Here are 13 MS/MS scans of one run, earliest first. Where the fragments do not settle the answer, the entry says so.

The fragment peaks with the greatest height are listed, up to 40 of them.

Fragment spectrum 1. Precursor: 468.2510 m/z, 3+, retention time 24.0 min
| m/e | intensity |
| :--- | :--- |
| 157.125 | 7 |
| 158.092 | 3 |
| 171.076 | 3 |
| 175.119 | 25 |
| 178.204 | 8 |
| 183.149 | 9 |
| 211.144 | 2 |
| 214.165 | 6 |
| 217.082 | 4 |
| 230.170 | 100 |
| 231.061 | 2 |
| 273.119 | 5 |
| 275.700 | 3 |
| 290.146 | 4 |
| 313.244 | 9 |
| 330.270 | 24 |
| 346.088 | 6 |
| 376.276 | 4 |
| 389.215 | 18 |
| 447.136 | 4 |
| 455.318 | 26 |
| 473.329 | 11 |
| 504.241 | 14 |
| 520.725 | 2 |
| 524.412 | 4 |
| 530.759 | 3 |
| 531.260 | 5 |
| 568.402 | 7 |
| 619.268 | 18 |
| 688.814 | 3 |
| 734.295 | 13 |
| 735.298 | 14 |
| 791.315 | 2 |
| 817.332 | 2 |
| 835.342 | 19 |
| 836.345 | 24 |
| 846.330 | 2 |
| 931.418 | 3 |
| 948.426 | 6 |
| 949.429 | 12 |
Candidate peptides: {"K(+229.16)PITDDDVDR": 0.95}
Labelled peaks: 158.092 = y(1)-NH3, 175.119 = y(1), 183.149 = internal PI-CO, 211.144 = internal PI, 217.082 = internal TD, 230.170 = tag ion, 231.061 = internal DD, 273.119 = y(2)-NH3, 275.700 = b(3)-H2O++, 290.146 = y(2), 330.270 = a(1), 346.088 = internal DDD, 389.215 = y(3), 447.136 = internal TDDD, 455.318 = b(2), 504.241 = y(4), 568.402 = b(3), 619.268 = y(5), 734.295 = y(6), 817.332 = y(7)-H2O, 835.342 = y(7), 948.426 = y(8)

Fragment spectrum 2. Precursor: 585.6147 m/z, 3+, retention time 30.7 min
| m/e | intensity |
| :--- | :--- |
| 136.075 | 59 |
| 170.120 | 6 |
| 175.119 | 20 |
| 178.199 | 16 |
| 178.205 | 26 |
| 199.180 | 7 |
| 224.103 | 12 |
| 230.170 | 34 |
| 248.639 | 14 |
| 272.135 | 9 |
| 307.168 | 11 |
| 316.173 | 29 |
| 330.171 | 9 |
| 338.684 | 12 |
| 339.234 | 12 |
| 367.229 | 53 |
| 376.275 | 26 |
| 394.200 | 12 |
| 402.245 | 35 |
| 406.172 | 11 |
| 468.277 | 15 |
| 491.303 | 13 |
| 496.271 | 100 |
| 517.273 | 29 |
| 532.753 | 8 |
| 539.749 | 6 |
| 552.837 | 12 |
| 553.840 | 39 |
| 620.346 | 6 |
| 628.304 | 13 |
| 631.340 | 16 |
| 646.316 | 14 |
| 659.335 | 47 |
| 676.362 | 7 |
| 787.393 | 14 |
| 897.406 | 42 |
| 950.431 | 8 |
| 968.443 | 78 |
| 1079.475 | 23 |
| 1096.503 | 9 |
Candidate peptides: {"(+229.16)-HEYQAN(-17.03)GPEDLNR": 0.70}
Labelled peaks: 136.075 = Imm-Y, 175.119 = y(1), 230.170 = tag ion, 248.639 = b(2)++, 272.135 = y(2)-NH3, 330.171 = b(3)++, 339.234 = a(1), 367.229 = b(1), 394.200 = b(4)++, 402.245 = y(3), 468.277 = a(2), 496.271 = b(2), 517.273 = y(4), 539.749 = y(10)-H2O++, 628.304 = y(5)-H2O, 631.340 = a(3), 646.316 = y(5), 659.335 = b(3), 787.393 = b(4), 897.406 = y(8), 950.431 = y(9)-H2O, 968.443 = y(9), 1079.475 = y(10)-NH3, 1096.503 = y(10)

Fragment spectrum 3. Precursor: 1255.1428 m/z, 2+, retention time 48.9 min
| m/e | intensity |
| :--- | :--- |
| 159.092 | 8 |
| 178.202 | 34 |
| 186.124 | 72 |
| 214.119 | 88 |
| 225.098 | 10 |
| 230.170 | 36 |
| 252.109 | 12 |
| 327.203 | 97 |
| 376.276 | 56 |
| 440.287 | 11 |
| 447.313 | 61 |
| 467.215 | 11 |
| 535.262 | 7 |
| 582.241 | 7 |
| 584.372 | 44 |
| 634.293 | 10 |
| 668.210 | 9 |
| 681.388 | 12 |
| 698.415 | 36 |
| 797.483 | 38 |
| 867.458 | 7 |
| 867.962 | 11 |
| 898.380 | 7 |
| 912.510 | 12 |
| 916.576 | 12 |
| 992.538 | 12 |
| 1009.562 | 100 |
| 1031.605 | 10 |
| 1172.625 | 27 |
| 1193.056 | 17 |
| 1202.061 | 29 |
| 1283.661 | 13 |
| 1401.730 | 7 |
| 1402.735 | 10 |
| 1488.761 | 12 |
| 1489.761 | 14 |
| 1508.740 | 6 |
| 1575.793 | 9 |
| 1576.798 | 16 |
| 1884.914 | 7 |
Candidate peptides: {"NVIIWGNHSSTQYPDVNHAK(+229.16)": 0.99}
Labelled peaks: 159.092 = Imm-W, 186.124 = a(2), 214.119 = b(2), 225.098 = internal HS, 230.170 = tag ion, 252.109 = internal NH, 327.203 = b(3), 376.276 = y(1), 440.287 = b(4), 447.313 = y(2), 584.372 = y(3), 634.293 = internal PDVNHA, 681.388 = y(4)-NH3, 698.415 = y(4), 797.483 = y(5), 912.510 = y(6), 992.538 = y(7)-NH3, 1009.562 = y(7), 1172.625 = y(8), 1283.661 = y(9)-NH3, 1401.730 = y(10), 1402.735 = y(10) M+1, 1488.761 = y(11), 1489.761 = y(11) M+1, 1575.793 = y(12), 1576.798 = y(12) M+1

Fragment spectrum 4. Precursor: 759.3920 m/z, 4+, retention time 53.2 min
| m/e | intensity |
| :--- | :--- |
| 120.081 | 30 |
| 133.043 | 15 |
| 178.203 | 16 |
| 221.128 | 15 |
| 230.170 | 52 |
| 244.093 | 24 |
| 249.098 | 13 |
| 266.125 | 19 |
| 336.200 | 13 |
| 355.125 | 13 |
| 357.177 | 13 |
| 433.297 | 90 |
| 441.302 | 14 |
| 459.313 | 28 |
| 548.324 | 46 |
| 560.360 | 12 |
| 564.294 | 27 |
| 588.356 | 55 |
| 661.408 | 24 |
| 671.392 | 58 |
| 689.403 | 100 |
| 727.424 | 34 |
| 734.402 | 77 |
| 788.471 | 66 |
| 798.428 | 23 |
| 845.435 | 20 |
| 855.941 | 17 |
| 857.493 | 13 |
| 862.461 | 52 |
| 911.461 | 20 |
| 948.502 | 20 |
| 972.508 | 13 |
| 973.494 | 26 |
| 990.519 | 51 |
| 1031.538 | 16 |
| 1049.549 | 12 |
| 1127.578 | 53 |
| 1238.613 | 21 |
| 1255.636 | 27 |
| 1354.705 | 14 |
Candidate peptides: {"K(+229.16)TETVC(+57.02)TFQDGALVQHQQWDGK(+229.16)": 0.98}
Labelled peaks: 120.081 = Imm-F, 133.043 = Imm-C(cam), 230.170 = tag ion, 244.093 = internal QD, 266.125 = internal QH, 336.200 = b(4)-H2O++, 357.177 = internal DGAL, 433.297 = y(2), 441.302 = b(2)-H2O, 459.313 = b(2), 548.324 = y(3), 560.360 = a(3), 564.294 = y(7)++, 588.356 = b(3), 661.408 = a(4), 671.392 = b(4)-H2O, 689.403 = b(4), 734.402 = y(4), 788.471 = b(5), 798.428 = y(12)++, 845.435 = y(5)-NH3, 855.941 = y(13)++, 862.461 = y(5), 911.461 = y(14)-NH3++, 948.502 = b(6), 972.508 = y(6)-H2O, 973.494 = y(6)-NH3, 990.519 = y(6), 1031.538 = b(7)-H2O, 1049.549 = b(7), 1127.578 = y(7), 1238.613 = y(8)-NH3, 1255.636 = y(8), 1354.705 = y(9)

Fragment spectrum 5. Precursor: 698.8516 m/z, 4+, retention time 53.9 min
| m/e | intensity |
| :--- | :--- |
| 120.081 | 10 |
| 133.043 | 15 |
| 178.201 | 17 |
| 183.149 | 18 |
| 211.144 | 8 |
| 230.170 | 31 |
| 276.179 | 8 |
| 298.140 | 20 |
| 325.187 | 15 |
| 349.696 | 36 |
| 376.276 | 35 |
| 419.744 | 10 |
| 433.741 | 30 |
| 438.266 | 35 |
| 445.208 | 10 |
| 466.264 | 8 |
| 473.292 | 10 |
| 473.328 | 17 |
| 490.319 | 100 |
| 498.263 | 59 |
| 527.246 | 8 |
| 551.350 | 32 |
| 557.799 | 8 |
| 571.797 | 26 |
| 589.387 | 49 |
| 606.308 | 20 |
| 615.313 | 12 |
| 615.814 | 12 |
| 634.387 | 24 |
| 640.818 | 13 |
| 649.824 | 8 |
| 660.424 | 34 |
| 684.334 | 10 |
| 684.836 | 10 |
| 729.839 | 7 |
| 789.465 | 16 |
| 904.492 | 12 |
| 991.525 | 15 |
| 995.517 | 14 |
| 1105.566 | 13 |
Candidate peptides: {"(+229.16)-AHIM(+15.99)PAEFSSC(+57.02)PLNSDEAVNK(+229.16) as its M+1 isotope": 0.99}
Labelled peaks: 120.081 = Imm-F, 133.043 = Imm-C(cam), 183.149 = internal PL-CO, 211.144 = internal PL, 230.170 = tag ion, 276.179 = b(3)++, 298.140 = internal PAE, 325.187 = internal PLN, 349.696 = b(4)++, 376.276 = y(1), 433.741 = b(6)++, 438.266 = b(2), 445.208 = internal PAEF, 473.292 = y(2)-NH3, 490.319 = y(2), 498.263 = b(7)++, 527.246 = internal PLNSD, 551.350 = b(3), 571.797 = b(8)++, 589.387 = y(3), 606.308 = b(9)-H2O++, 615.313 = b(9)++, 615.814 = b(9)++ M+1, 634.387 = b(4)-CH4SO, 649.824 = b(10)-H2O++, 660.424 = y(4), 729.839 = b(11)-H2O++, 789.465 = y(5), 904.492 = y(6), 991.525 = y(7), 995.517 = b(7), 1105.566 = y(8)

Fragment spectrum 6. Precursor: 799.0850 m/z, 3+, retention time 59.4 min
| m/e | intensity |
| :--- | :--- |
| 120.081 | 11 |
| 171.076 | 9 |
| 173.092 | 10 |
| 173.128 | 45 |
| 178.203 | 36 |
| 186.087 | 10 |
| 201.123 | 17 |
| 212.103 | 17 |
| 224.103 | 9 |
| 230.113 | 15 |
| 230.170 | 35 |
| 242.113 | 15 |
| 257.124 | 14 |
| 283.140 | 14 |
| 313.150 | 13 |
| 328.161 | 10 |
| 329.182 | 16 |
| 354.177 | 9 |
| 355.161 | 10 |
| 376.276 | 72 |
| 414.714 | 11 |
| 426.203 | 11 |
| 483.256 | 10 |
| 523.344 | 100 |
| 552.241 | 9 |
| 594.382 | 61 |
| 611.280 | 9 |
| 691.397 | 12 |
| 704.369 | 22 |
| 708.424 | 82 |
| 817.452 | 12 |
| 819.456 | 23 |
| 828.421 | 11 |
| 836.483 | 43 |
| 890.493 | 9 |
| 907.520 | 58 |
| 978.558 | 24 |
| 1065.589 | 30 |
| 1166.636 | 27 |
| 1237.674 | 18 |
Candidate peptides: {"TVQTAAANAASTAATSAAQNAFK(+229.16)": 0.99}
Labelled peaks: 120.081 = Imm-F, 173.092 = internal TA, 173.128 = a(2), 186.087 = internal AN, 201.123 = b(2), 212.103 = internal QT-H2O, 230.113 = internal QT, 230.170 = tag ion, 257.124 = internal AAN, 328.161 = internal AAAN, 329.182 = b(3), 376.276 = y(1), 483.256 = b(5)-H2O, 523.344 = y(2), 594.382 = y(3), 691.397 = y(4)-NH3, 708.424 = y(4), 819.456 = y(5)-NH3, 828.421 = b(9), 836.483 = y(5), 890.493 = y(6)-NH3, 907.520 = y(6), 978.558 = y(7), 1065.589 = y(8), 1166.636 = y(9), 1237.674 = y(10)

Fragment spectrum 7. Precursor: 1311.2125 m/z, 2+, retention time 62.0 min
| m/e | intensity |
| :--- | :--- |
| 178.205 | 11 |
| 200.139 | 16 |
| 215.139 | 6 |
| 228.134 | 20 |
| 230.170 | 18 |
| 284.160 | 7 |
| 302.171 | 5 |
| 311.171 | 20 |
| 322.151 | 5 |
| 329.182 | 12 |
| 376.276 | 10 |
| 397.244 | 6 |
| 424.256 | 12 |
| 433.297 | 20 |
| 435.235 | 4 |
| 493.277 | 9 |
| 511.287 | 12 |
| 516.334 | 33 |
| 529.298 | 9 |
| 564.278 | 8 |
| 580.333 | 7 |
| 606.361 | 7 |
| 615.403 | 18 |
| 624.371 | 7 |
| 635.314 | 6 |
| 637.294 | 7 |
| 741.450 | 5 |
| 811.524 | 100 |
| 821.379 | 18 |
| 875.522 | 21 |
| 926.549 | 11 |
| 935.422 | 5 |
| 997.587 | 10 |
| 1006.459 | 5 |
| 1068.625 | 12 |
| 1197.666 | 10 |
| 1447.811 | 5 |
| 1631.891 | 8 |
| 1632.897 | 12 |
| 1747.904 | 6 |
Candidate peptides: {"NITLSLVANPSHLEAADPVVM(+15.99)GK(+229.16)": 0.90}
Labelled peaks: 200.139 = a(2), 228.134 = b(2), 230.170 = tag ion, 284.160 = internal TLS-H2O, 302.171 = internal TLS, 311.171 = b(3)-H2O, 322.151 = internal PSH, 329.182 = b(3), 376.276 = y(1), 424.256 = b(4)-H2O, 433.297 = y(2), 435.235 = internal PSHL, 511.287 = b(5)-H2O, 516.334 = y(3)-CH4SO, 529.298 = b(5), 564.278 = internal PSHLE, 580.333 = y(3), 615.403 = y(4)-CH4SO, 624.371 = b(6)-H2O, 635.314 = internal PSHLEA, 741.450 = b(7), 811.524 = y(6)-CH4SO, 875.522 = y(6), 926.549 = y(7)-CH4SO, 997.587 = y(8)-CH4SO, 1068.625 = y(9)-CH4SO, 1197.666 = y(10)-CH4SO, 1447.811 = y(12)-CH4SO, 1631.891 = y(14)-CH4SO, 1632.897 = y(14)-CH4SO M+1

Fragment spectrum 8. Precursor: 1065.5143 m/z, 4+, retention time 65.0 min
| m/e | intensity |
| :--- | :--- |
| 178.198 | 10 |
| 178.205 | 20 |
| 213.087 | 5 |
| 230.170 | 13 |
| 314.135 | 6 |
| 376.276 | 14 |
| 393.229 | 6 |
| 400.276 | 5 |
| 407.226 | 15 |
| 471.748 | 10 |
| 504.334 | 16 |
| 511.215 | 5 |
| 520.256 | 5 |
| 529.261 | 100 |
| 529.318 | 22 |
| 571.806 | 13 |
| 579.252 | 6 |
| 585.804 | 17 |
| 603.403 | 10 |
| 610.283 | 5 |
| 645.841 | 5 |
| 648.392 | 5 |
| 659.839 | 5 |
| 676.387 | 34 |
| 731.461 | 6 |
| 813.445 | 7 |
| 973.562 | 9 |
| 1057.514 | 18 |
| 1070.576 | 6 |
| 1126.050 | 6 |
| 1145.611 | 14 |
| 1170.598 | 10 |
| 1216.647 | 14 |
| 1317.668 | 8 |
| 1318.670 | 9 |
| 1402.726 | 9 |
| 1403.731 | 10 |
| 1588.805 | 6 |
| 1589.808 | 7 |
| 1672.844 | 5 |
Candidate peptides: {"(+229.16)-AVEFHEDLFPDTAGSVPASDAHM(+15.99)WWAGDNQQVQK(+229.16) as its M+1 isotope": 0.85}
Labelled peaks: 213.087 = internal PD, 230.170 = tag ion, 314.135 = internal PDT, 376.276 = y(1), 400.276 = b(2), 407.226 = b(5)++, 471.748 = b(6)++, 504.334 = y(2), 520.256 = b(7)-H2O++, 529.261 = b(7)++, 529.318 = b(3), 579.252 = internal PASDAH, 585.804 = b(8)++, 603.403 = y(3), 648.392 = a(4), 676.387 = b(4), 731.461 = y(4), 813.445 = b(5), 973.562 = y(6), 1057.514 = b(7), 1070.576 = y(7)-H2O, 1145.611 = y(8), 1170.598 = b(8), 1216.647 = y(9), 1317.668 = b(9), 1318.670 = b(9) M+1, 1402.726 = y(10), 1403.731 = y(10) M+1, 1588.805 = y(11), 1589.808 = y(11) M+1

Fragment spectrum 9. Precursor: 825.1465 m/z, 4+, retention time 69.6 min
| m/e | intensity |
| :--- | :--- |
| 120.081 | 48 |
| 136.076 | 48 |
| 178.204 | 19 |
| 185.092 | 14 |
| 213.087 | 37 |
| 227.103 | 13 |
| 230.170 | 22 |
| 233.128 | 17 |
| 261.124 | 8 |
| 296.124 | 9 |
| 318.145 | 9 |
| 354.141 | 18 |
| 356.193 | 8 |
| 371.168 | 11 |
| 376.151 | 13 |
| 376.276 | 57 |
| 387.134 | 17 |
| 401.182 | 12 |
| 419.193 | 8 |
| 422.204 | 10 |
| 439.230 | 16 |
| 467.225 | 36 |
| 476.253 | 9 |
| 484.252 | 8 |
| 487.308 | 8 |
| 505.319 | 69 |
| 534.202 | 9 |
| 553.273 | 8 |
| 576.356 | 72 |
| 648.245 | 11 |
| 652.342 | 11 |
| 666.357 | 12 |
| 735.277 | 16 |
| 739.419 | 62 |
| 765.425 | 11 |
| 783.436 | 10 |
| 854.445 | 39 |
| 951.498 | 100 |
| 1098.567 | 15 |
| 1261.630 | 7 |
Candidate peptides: {"QGANIVSLPEC(+57.02)FNSPYGTTYFPDYAEK(+229.16)": 0.90}
Labelled peaks: 120.081 = Imm-F, 136.076 = Imm-Y, 185.092 = internal SP, 213.087 = internal PD, 227.103 = internal PE, 230.170 = tag ion, 233.128 = internal PY-CO, 261.124 = internal PY, 318.145 = internal PYG, 354.141 = b(4)-NH3, 356.193 = internal GANI, 371.168 = b(4), 376.151 = internal PDY, 376.276 = y(1), 387.134 = internal PEC(+57.02), 419.193 = internal PYGT, 467.225 = b(5)-NH3, 476.253 = y(6)++, 484.252 = b(5), 487.308 = y(2)-H2O, 505.319 = y(2), 534.202 = internal PEC(+57.02)F, 576.356 = y(3), 648.245 = internal PEC(+57.02)FN, 652.342 = b(7)-H2O, 735.277 = internal PEC(+57.02)FNS, 739.419 = y(4), 765.425 = b(8)-H2O, 783.436 = b(8), 854.445 = y(5), 951.498 = y(6), 1098.567 = y(7), 1261.630 = y(8)

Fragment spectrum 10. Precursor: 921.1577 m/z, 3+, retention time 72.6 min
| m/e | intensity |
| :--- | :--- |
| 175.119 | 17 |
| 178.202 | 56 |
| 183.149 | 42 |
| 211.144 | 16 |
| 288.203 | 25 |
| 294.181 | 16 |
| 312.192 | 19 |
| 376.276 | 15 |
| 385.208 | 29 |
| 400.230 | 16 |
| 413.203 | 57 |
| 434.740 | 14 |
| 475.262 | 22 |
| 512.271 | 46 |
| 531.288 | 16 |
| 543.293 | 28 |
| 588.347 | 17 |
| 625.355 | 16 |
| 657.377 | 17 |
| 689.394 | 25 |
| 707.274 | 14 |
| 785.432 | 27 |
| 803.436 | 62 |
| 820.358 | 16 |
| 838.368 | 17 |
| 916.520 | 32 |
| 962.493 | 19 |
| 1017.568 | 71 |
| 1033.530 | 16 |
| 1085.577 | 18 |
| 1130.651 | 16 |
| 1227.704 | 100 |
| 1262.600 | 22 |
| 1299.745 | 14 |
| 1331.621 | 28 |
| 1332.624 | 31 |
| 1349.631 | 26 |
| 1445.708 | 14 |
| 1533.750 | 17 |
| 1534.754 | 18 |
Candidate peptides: {"(+229.16)-GLAADQTQALYVGDAILSVN(+0.98)GADLR": 0.75}
Labelled peaks: 175.119 = y(1), 288.203 = y(2), 531.288 = y(5), 657.377 = b(5), 785.432 = b(6), 1085.577 = b(9)

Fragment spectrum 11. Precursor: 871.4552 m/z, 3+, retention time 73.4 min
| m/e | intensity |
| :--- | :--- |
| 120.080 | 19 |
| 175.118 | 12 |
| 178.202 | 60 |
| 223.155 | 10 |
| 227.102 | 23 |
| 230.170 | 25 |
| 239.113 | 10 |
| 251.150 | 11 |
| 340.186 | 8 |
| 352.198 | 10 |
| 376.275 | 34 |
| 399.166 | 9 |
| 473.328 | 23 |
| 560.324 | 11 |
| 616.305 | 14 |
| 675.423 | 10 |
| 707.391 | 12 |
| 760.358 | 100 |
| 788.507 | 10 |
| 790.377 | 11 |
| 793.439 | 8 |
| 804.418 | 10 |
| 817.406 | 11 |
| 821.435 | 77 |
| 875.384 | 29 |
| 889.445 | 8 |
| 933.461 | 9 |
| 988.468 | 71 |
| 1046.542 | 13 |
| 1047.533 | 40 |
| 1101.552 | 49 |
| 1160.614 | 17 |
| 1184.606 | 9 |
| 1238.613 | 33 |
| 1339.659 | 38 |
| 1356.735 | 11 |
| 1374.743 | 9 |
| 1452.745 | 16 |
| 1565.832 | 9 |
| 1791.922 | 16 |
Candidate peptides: unknown

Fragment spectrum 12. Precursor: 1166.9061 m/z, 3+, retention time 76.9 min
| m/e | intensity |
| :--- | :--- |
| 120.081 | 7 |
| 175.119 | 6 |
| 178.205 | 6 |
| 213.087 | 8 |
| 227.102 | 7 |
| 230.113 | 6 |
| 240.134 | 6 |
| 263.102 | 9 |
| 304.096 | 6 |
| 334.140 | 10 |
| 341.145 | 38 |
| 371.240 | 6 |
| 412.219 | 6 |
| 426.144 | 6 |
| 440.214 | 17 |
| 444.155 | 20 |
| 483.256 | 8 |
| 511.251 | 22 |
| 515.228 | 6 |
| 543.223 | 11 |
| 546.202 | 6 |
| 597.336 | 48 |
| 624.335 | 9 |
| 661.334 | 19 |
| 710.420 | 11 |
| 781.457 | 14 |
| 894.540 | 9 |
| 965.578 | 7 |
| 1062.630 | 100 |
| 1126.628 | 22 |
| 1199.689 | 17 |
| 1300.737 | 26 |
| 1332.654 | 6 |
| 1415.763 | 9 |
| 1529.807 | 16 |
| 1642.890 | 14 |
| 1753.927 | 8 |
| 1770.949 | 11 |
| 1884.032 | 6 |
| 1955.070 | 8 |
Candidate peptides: {"DGMGTVFDAFPDQVAIQLNDTHPALAIPELM(+15.99)R": 0.60}
Labelled peaks: 120.081 = Imm-F, 175.119 = y(1), 304.096 = b(3), 371.240 = y(3)-CH4SO, 444.155 = b(5)-H2O, 543.223 = b(6)-H2O, 597.336 = y(5)-CH4SO, 661.334 = y(5), 710.420 = y(6)-CH4SO, 781.457 = y(7)-CH4SO, 894.540 = y(8)-CH4SO, 965.578 = y(9)-CH4SO, 1062.630 = y(10)-CH4SO, 1126.628 = y(10), 1199.689 = y(11)-CH4SO, 1300.737 = y(12)-CH4SO, 1415.763 = y(13)-CH4SO, 1529.807 = y(14)-CH4SO, 1642.890 = y(15)-CH4SO, 1770.949 = y(16)-CH4SO, 1884.032 = y(17)-CH4SO, 1955.070 = y(18)-CH4SO

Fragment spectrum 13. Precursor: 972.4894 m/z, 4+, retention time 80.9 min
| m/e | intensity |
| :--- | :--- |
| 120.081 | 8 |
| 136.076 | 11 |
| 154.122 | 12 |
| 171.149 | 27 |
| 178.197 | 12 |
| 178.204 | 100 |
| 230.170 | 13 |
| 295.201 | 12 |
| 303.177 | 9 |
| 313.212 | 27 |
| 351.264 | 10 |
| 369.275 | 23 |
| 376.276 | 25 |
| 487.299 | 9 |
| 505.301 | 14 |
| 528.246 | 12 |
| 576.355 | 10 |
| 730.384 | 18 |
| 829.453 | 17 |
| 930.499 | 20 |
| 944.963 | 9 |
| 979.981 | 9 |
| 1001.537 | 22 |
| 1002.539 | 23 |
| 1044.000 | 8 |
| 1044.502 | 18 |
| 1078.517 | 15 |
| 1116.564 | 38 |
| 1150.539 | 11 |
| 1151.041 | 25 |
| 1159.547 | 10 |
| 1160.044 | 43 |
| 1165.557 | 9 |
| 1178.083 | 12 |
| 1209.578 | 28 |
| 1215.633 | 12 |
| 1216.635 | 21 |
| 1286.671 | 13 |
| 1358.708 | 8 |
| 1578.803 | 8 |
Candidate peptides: {"M(+15.99)K(+229.16)PEFESAAEVLHGDAESSGVLAAVDATVNEALAGR": 0.90}
Labelled peaks: 120.081 = Imm-F, 230.170 = tag ion, 303.177 = y(3), 487.299 = y(5), 505.301 = b(2), 730.384 = y(7), 829.453 = y(8), 930.499 = y(9), 1001.537 = y(10), 1002.539 = y(10) M+1, 1044.000 = b(17)++, 1044.502 = b(17)++ M+1, 1078.517 = b(18)-H2O++, 1116.564 = y(11), 1150.539 = b(20)-H2O++, 1151.041 = b(20)-NH3++, 1159.547 = b(20)++, 1215.633 = y(12), 1286.671 = y(13)

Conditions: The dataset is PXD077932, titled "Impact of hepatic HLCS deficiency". Organism(s): Mus musculus. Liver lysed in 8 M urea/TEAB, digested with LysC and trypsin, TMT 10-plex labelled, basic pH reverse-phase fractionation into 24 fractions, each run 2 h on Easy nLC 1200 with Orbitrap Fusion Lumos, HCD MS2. Proteolytic enzyme: trypsin. Fragmentation was carried out by HCD, with Orbitrap Fusion Lumos as the instrument.